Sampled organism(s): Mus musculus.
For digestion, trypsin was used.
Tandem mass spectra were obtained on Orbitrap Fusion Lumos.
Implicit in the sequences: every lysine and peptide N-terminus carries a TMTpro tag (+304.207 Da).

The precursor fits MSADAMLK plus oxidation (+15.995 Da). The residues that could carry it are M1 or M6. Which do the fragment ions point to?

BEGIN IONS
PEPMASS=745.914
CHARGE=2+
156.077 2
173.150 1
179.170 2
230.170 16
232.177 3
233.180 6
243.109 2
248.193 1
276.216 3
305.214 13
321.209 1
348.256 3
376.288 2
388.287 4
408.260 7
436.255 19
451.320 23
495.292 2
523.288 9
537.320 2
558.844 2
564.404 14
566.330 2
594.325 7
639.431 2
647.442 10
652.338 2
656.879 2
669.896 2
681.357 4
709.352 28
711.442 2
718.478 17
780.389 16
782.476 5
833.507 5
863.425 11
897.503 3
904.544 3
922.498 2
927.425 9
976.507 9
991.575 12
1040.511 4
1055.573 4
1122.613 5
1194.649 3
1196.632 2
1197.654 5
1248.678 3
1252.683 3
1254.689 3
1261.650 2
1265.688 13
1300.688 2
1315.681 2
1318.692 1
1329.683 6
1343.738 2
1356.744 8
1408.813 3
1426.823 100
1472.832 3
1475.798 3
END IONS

What is seen for b1 at 436.255, b4 at 709.352 and b5 at 780.389 fits M6 and does not fit M1. It sits on M6: MSADAM[+15.9949]LK.

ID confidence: 99%
Assignments:
  451.32 y1 +K
  564.40 y2 +L
  711.44 y3 +M[+15.9949]
  782.48 y4 +A
  897.50 y5 +D
  1055.57 y7 +SA
  436.26 b1 +M
  523.29 b2 +S
  594.33 b3 +A
  709.35 b4 +D
  780.39 b5 +A
  927.43 b6 +M[+15.9949]
  1040.51 b7 +L
  647.44 y3-CH4SO
  718.48 y4-CH4SO
  833.51 y5-CH4SO
  904.54 y6-CH4SO
  991.58 y7-CH4SO
  863.43 b6-CH4SO
  976.51 b7-CH4SO
  408.26 a1
  495.29 a2
  566.33 a3
  681.36 a4
  305.21 whole tag